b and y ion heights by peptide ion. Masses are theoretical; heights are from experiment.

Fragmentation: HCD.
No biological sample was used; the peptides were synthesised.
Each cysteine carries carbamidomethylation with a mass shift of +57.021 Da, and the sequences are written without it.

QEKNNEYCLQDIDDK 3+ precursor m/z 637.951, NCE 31
147.113	30	y1
189.087	1	y3^2+
258.108	8	b2
262.140	77	y2
307.648	1	b5^2+
367.172	5	y6^2+
372.170	11	b6^2+
377.167	57	y3
386.203	2	b3
423.714	6	y7^2+
453.701	13	b7^2+
490.251	48	y4
500.246	3	b4
503.729	9	y8^2+
533.717	6	b8^2+
590.259	4	b9^2+
605.278	93	y5
614.289	8	b5
733.336	83	y6
743.332	28	b6
827.872	6	y13^2+
846.420	100	y7
892.394	3	y14^2+
906.395	10	b7
1006.451	72	y8
1066.426	3	b8
1169.514	22	y9
1179.510	2	b9
1298.557	1	y10

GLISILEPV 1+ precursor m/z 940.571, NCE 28
118.086	10	y1
171.113	10	b2
215.139	99	y2
284.197	39	b3
344.182	13	y3
371.229	79	b4
484.313	100	b5
570.350	2	y5
597.397	59	b6
657.382	3	y6
726.440	67	b7
823.492	3	b8

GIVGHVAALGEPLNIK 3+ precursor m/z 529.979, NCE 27
147.113	2	y1
171.113	9	b2
260.197	3	y2
270.181	2	b3
292.692	43	y5^2+
317.687	1	b7^2+
353.206	4	b8^2+
357.213	2	y6^2+
374.240	6	y3
385.724	1	y7^2+
409.748	3	b9^2+
442.266	4	y8^2+
464.262	5	b5
477.785	1	y9^2+
487.324	4	y4
502.780	2	b11^2+
513.303	1	y10^2+
551.306	1	b12^2+
563.330	5	b6
584.377	100	y5
631.367	3	y12^2+
634.367	9	b7
659.878	5	y13^2+
664.870	1	b14^2+
705.404	65	b8
709.412	25	y14^2+
713.419	9	y6
721.412	1	b15^2+
770.441	57	y7
818.488	18	b9
875.510	18	b10
883.525	5	y8
954.562	4	y9
1004.552	8	b11
1025.599	4	y10
1124.667	2	y11

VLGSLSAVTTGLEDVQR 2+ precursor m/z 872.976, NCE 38
175.119	58	y1
213.160	62	b2
270.181	24	b3
303.178	17	y2
357.213	23	b4
402.246	100	y3
470.297	2	b5
517.273	37	y4
557.329	2	b6
628.366	3	b7
646.315	16	y5
759.400	9	y6
816.421	45	y7
917.469	41	y8
1018.516	95	y9
1117.585	55	y10
1188.622	35	y11
1275.654	63	y12
1388.738	12	y13
1475.770	7	y14
1532.792	15	y15

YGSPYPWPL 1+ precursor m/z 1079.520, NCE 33
221.092	2	b2
229.155	100	y2
308.124	5	b3
405.177	12	b4
415.234	10	y3
512.287	12	y4
568.240	7	b5
665.293	3	b6
675.350	3	y5
772.403	3	y6
851.372	5	b7

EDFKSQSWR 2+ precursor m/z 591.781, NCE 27
175.119	8	y1
245.077	16	b2
361.198	5	y2
392.145	5	b3
396.212	18	y6^2+
448.230	13	y3
469.746	98	y7^2+
520.240	3	b4
527.259	19	y8^2+
576.289	18	y4
607.272	3	b5
663.321	100	y5
735.331	2	b6
791.416	23	y6
822.363	1	b7
938.484	8	y7
1008.442	1	b8
1053.511	1	y8

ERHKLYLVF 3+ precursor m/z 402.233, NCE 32
166.086	100	y1
265.155	3	y2
286.151	8	b2
332.698	10	b5^2+
414.230	19	b6^2+
423.210	8	b3
470.772	30	b7^2+
520.306	4	b8^2+
551.305	10	b4
664.389	14	b5
827.452	8	b6
940.536	4	b7

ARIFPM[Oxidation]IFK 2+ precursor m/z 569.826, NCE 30
147.113	71	y1
228.146	6	b2
293.179	32	b5^2+
294.181	100	y2
366.697	70	b6^2+
407.265	9	y3
423.239	15	b7^2+
488.298	42	b4
651.353	18	y5
732.386	64	b6
798.422	9	y6
845.470	74	b7
992.539	35	b8

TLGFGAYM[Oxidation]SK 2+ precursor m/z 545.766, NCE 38
147.113	33	y1
215.139	100	b2
234.145	47	y2
272.160	48	b3
381.180	54	y3
544.244	38	y4
615.281	22	y5
672.302	64	y6
819.371	15	y7
876.392	68	y8